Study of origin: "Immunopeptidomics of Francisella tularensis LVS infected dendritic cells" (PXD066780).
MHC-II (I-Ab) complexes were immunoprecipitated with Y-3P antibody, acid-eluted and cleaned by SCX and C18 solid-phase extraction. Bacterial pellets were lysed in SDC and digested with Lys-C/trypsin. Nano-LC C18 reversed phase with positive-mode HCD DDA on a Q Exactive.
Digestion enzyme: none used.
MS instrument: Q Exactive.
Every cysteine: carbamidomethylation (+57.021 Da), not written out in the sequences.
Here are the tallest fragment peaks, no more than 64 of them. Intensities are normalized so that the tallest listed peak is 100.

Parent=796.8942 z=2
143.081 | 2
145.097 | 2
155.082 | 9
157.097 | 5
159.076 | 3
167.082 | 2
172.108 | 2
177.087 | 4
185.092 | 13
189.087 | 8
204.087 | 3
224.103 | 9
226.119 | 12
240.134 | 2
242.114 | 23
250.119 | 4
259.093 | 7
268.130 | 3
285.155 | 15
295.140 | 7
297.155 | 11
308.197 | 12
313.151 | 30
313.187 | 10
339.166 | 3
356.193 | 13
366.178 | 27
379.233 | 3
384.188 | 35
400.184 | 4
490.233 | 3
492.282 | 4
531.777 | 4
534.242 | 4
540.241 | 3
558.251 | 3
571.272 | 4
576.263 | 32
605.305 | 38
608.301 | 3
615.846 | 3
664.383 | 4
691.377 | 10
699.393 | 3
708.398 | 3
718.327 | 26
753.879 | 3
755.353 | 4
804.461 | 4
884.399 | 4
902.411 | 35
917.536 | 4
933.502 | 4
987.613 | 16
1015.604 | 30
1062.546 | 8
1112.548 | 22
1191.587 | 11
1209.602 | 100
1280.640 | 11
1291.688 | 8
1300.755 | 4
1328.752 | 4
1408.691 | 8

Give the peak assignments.
y4 = 534.242; y6 +PS = 718.327; y8 +PS = 902.411; y10 +PL = 1112.548; y11 +P = 1209.602; y11++ = 605.305; y12 +A = 1280.640; y14 +GA = 1408.691; b2 +SP = 185.092; b3 +G = 242.114; b4 +A = 313.151; b5 +A = 384.188; b8 +PPL = 691.377; y2-H2O = 259.093; y8-H2O = 884.399; y11-H2O = 1191.587; b2-H2O = 167.082; b3-H2O = 224.103; b4-H2O = 295.140; b5-H2O = 366.178; a2 = 157.097; a4 = 285.155; a5 = 356.193; internal-AA = 143.081; internal-PG = 155.082; internal-PGA = 226.119; internal-AAP = 240.134; internal-PGAA = 297.155; internal-PPL = 308.197; internal-PSK = 313.187; internal-APPL = 379.233; internal-PPLPS = 492.282; internal-PSKEE = 571.272

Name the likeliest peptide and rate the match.
SPGAAPPLPSPSKEEE - secure

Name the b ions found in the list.
b2, b3, b4, b5 and b8.

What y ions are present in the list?
y4, y6, y8, y10, y11, y12 and y14.